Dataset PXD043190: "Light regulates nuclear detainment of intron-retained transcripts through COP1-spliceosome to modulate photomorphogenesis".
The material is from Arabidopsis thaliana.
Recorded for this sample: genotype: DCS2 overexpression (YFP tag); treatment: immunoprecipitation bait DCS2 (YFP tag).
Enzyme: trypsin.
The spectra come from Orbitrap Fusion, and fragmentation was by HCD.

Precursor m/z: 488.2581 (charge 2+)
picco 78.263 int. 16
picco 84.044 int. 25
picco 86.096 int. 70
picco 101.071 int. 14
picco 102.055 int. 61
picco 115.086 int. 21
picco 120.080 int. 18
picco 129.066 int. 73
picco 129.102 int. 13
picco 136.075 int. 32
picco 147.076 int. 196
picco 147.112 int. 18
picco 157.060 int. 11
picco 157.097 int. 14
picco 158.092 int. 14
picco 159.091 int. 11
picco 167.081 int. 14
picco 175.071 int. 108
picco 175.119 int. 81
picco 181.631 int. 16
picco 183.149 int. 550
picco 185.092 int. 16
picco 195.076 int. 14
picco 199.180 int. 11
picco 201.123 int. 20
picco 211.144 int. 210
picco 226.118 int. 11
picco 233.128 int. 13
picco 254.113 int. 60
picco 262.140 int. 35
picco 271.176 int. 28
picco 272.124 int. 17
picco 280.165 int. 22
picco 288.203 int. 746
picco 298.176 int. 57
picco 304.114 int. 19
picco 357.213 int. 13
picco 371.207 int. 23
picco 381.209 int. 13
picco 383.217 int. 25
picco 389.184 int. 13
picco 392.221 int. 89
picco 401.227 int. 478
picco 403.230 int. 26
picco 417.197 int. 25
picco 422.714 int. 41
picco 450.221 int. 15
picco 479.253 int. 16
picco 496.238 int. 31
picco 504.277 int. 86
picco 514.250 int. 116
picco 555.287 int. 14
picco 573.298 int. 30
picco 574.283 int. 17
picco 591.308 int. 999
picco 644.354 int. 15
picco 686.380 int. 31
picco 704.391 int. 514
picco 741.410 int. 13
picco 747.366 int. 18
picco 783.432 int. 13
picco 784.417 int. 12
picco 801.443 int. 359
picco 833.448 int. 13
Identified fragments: y1 (175.119), y2 (288.203), y3 (403.230), y4 (504.277), y5 (591.308), y6 (704.391), y7 (801.443), y7 2+ (401.227), b2 (175.071), b3 (272.124), y1-NH3 (158.092), y2-NH3 (271.176), y5-NH3 (574.283), y6-H2O (686.380), y7-H2O (783.432), y7-NH3 (784.417), y7-H2O 2+ (392.221), b2-H2O (157.060), b3-H2O (254.113), a2 (147.076), p-H2O 2+ (479.253), SP-CO internal (157.097), SP-H2O internal (167.081), PL-CO internal (183.149), SP internal (185.092), LS internal (201.123), PL internal (211.144), SPL-H2O internal (280.165), SPL internal (298.176), STD internal (304.114), LSTD internal (417.197), PLSTD internal (514.250), imm. L/I (86.096)
Best hit: SSPLSTDLR
P(correct): 99%
Formula: C40H70N12O16
Intensity explained: 88%
Cleavages seen: 7 of 8
Observed mass: 974.502 Da
Peptide ends: one end was not made by the enzyme
Stretches of unproven order: none